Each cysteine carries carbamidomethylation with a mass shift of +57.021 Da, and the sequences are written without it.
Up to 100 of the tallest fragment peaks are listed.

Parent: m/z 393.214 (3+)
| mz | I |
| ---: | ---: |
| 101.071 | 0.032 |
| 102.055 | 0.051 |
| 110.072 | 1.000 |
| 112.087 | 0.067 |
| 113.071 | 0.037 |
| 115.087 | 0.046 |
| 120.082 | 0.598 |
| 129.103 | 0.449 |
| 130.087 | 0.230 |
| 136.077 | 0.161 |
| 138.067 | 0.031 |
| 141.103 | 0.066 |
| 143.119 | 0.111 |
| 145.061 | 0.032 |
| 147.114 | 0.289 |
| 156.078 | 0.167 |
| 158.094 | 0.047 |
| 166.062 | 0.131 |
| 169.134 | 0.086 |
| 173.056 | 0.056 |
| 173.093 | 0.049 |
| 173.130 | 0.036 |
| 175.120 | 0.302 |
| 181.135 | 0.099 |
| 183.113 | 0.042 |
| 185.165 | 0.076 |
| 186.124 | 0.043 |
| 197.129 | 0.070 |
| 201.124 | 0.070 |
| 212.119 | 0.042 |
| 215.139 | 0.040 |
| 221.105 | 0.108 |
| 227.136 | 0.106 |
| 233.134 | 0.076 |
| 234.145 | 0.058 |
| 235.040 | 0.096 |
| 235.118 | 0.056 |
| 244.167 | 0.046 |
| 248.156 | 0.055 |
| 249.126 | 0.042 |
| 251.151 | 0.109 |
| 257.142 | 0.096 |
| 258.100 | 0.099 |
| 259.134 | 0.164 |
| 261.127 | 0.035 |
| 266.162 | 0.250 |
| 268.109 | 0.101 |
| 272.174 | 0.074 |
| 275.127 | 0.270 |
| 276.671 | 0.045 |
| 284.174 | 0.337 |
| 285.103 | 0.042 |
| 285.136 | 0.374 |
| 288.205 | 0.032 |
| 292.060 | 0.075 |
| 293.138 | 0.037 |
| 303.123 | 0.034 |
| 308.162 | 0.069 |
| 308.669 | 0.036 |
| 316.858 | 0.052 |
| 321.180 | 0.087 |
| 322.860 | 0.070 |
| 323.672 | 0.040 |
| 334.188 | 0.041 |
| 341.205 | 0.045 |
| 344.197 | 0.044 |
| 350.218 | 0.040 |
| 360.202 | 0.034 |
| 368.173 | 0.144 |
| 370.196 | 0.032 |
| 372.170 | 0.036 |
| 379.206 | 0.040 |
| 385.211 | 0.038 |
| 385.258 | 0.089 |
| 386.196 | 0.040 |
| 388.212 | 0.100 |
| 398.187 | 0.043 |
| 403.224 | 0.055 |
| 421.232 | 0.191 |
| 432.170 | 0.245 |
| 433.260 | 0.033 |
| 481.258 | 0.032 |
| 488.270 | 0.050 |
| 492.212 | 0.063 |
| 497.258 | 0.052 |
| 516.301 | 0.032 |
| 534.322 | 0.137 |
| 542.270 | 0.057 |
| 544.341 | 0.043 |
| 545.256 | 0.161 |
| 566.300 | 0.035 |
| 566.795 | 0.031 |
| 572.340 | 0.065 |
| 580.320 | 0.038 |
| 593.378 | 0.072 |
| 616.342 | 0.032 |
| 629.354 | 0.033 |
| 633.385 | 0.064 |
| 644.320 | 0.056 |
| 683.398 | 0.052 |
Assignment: FHM[Oxidation]IVIHHK
P(correct): 99%
Modifications: oxidation on M3
Elemental formula: C55H84N16O11S
Matched intensity: 50%
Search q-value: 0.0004
Protein match: Semenogelin-2 (SEMG2, Q02383)
Protein positions: 123-131
Neutral mass: 1176.620 Da
Specificity: one end was not made by the enzyme
Order taken from the database: F1-H2
Peak assignments: 110.072: Imm-H, 120.082: Imm-F, 129.103: y1-H2O, 130.087: y1-NH3, 147.114: y1, 257.142: a2, 266.162: y2-H2O, 284.174: y2, 285.136: b2, 350.218: int. VIH, 368.173: b3-CH4SO, 370.196: b6-H2O^2+, 379.206: b6^2+, 388.212: int. IHH, 398.187: int. HM[Oxidation]I, 403.224: y3-H2O, 421.232: y3, 432.170: b3, 481.258: b4-CH4SO, 497.258: int. HM[Oxidation]IV, 534.322: y4, 545.256: b4, 633.385: y5, 644.320: b5

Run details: The biological source of the sample is Homo sapiens. Sample conditions: material: sperm; extract: acid-extracted protamines, gel bands of protamine 1 and 2. Proteolytic enzyme: trypsin. MS instrument: Orbitrap Fusion Lumos.